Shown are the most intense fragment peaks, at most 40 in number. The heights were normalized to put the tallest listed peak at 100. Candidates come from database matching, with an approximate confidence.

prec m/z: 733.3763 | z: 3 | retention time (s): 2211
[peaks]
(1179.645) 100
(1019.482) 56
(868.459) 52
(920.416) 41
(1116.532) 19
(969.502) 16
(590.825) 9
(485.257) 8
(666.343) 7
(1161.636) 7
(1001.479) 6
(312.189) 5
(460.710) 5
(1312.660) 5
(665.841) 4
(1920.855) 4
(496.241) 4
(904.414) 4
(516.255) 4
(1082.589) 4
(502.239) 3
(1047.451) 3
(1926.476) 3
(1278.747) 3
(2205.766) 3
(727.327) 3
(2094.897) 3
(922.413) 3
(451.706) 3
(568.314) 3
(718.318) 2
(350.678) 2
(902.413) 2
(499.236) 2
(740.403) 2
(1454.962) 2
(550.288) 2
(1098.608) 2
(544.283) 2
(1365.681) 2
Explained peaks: 1179.645 -> y11 | 1019.482 -> b9 | 868.459 -> y8 | 920.416 -> b8 | 1116.532 -> b10 | 969.502 -> y9 | 485.257 -> y9 2+ | 666.343 -> b12 2+ iso1 | 1161.636 -> y11-H2O | 1001.479 -> b9-H2O | 460.710 -> b8 2+ | 1312.660 -> b12-H2O | 665.841 -> b12 2+ | 516.255 -> b4 | 1082.589 -> y10 | 451.706 -> b8-H2O 2+ | 350.678 -> b6-H2O 2+ | 902.413 -> b8-H2O | 499.236 -> b4-NH3 | 544.283 -> y4
Candidate: K[Carbamidomethyl]MAQTTSDVPITPAGVYSFK, less likely

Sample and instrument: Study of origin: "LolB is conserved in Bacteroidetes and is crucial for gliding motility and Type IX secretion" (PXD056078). The sample analysed here came from Flavobacterium johnsoniae. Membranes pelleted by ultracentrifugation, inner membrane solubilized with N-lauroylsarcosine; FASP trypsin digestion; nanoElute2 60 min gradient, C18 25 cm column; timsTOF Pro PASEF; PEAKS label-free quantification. Peptides were generated by digestion with trypsin. Run on timsTOF Pro.